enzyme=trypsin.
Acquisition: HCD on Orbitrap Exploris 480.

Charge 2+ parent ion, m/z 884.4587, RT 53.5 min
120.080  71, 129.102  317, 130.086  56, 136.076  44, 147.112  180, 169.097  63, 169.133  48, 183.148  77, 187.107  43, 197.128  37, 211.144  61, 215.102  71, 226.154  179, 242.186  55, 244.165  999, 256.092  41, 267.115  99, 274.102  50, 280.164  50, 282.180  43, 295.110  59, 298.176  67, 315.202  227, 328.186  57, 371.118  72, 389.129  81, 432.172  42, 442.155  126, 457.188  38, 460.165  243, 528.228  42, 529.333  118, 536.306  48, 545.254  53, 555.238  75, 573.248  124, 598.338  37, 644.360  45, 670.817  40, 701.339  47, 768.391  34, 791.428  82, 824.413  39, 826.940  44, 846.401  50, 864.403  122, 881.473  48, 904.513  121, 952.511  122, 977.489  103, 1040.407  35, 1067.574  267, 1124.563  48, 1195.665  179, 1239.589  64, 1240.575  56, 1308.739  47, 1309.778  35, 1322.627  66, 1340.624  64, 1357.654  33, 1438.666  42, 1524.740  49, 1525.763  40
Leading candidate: DGTDALKYLFDTLAPK
Confidence: 99%
Mods: none
Molecular formula: C81H126N18O26
Theoretical neutral mass: 1766.9091 Da
Precursor error: -3.5 ppm
Explained intensity: 80%
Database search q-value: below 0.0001
Order not shown by the fragments: G2-T3
Peaks accounted for: y2+ 244.165 | y1-H2O+ 129.102 | y9+ 1067.574 | b5+ 460.165 | y3+ 315.202 | y1+ 147.112 | y2-H2O+ 226.154 | y10+ 1195.665 | b5-H2O+ 442.155 | b6+ 573.248 | b8+ 864.403 | y8+ 904.513 | y5+ 529.333 | b9+ 977.489 | y7+ 791.428 | b4+ 389.129 | b6-H2O+ 555.238 | b4-H2O+ 371.118 | F immonium 120.080 | y3-NH3+ 298.176 | b12-H2O+ 1322.627 | b11+ 1239.589 | b12+ 1340.624 | internal-AP 169.097 | y1-NH3+ 130.086 | internal-LK 242.186 | a6+ 545.254 | b3+ 274.102 | b8-H2O+ 846.401 | b14+ 1524.740 | b10+ 1124.563 | y11+ 1308.739 | b7+ 701.339 | y6+ 644.360 | Y immonium 136.076 | y15++ 826.940 | internal-LAP 282.180 | a5+ 432.172 | b3-H2O+ 256.092 | b12++ 670.817 | y10++ 598.338